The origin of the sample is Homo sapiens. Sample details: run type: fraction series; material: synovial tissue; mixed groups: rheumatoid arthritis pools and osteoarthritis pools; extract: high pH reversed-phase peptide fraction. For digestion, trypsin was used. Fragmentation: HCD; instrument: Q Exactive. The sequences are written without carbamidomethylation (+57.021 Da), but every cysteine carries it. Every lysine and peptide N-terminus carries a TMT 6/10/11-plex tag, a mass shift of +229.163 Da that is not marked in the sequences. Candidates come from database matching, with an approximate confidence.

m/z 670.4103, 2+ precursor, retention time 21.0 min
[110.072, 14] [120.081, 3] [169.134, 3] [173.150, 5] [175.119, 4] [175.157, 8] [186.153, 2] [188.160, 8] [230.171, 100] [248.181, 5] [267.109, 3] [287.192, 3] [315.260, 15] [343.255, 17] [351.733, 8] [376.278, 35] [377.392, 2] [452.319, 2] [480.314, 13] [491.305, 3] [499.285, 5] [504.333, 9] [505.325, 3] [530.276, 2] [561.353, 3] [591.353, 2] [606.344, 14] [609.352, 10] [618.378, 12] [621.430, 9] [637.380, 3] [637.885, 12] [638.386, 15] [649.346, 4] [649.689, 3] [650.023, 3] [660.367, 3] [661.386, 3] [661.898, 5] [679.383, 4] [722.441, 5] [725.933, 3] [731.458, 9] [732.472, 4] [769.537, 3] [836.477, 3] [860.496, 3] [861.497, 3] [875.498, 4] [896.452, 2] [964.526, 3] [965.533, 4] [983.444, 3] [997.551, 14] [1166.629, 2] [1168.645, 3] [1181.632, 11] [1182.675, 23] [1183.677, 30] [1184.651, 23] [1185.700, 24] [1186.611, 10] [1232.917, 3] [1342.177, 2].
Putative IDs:
#1 LHELNQK | 99%
Modified residues: only the fixed ones; Theoretical neutral mass: 1338.8025 Da; Precursor mass error: +2.6 ppm; Bonds covered: 6 of 6; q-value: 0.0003; Protein: Spectrin alpha chain, non-erythrocytic 1 (SPTAN1, Q13813); Organism: Homo sapiens
Annotated peaks: 376.278 -> y1, 504.333 -> y2, 618.378 -> y3, 731.458 -> y4, 860.496 -> y5, 997.551 -> y6, 499.285 -> y6²⁺, 343.255 -> b1, 480.314 -> b2, 609.352 -> b3, 722.441 -> b4, 836.477 -> b5, 964.526 -> b6, 591.353 -> b3-H2O, 315.260 -> a1, 452.319 -> a2, 661.898 -> parent-NH3²⁺, 110.072 -> imm H, 230.171 -> tag ion